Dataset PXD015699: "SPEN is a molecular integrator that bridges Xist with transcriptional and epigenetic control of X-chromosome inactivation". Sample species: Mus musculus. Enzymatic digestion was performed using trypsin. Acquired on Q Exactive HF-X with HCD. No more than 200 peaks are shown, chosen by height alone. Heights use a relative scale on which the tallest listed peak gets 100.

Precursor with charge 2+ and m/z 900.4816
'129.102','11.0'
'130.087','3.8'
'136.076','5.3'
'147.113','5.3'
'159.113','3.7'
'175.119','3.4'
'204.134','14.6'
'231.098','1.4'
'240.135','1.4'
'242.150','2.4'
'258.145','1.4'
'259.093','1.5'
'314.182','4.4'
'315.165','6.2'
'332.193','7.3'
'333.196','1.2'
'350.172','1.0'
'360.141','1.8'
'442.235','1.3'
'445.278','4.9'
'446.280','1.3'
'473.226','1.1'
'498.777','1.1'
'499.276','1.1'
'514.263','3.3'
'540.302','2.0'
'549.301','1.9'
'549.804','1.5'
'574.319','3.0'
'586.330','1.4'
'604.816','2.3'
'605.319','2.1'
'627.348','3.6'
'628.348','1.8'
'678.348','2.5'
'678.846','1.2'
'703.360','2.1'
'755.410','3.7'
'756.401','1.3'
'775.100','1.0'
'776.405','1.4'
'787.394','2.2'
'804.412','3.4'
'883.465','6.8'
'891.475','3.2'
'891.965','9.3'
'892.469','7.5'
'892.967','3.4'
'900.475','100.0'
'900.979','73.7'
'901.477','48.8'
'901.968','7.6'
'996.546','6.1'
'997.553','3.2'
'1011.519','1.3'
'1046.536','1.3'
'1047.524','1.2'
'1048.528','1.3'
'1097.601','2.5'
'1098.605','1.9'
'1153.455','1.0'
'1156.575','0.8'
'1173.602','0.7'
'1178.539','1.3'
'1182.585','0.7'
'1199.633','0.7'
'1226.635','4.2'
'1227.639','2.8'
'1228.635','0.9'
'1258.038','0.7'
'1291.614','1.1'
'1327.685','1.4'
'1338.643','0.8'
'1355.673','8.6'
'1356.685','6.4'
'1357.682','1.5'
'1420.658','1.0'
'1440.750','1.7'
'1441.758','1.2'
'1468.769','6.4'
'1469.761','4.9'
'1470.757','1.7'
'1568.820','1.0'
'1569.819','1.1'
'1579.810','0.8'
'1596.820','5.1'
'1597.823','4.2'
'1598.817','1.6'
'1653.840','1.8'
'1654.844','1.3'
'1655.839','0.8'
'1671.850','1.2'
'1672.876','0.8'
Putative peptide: REVEIQQLTEELQGK - 99%
PTMs: none; Calculated mass: 1798.9425 Da; Precursor mass error: +3.4 ppm; Matched intensity: 91%; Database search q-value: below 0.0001; Source protein: Structural maintenance of chromosomes protein 5 (Smc5, Q8CG46)
Peak identities:
y1-H2O: 129.102
y1-NH3: 130.087
y1: 147.113
y2: 204.134
int. TE: 231.098
int. IQ: 242.150
int. EE: 259.093
y3-H2O: 314.182
y3-NH3: 315.165
y3: 332.193
y3 13C: 333.196
int. TEE: 360.141
b7++: 442.235
y4: 445.278
y4 13C: 446.280
int. LTEE: 473.226
b8++: 498.777
b8++ 13C: 499.276
b4: 514.263
b9-H2O++: 540.302
b9++: 549.301
b9++ 13C: 549.804
y5: 574.319
b10-H2O++: 604.816
b10-H2O++ 13C: 605.319
b5: 627.348
b5 13C: 628.348
b11++: 678.348
b11++ 13C: 678.846
y6: 703.360
b6: 755.410
y7-NH3: 787.394
y7: 804.412
b7: 883.465
prec-H2O++: 891.475
prec-NH3++: 891.965
prec-NH3++ 13C: 892.469
prec-NH3++ 13C2: 892.967
prec++: 900.475
prec++ 13C: 900.979
prec++ 13C2: 901.477
b8: 996.546
b8 13C: 997.553
b9: 1097.601
b9 13C: 1098.605
y10-NH3: 1156.575
y10: 1173.602
b10: 1226.635
b10 13C: 1227.639
b10 13C2: 1228.635
a11: 1327.685
b11-NH3: 1338.643
b11: 1355.673
b11 13C: 1356.685
b11 13C2: 1357.682
b12: 1468.769
b12 13C: 1469.761
b12 13C2: 1470.757
a13: 1568.820
a13 13C: 1569.819
b13-NH3: 1579.810
b13: 1596.820
b13 13C: 1597.823
b13 13C2: 1598.817
b14: 1653.840
b14 13C: 1654.844
b14 13C2: 1655.839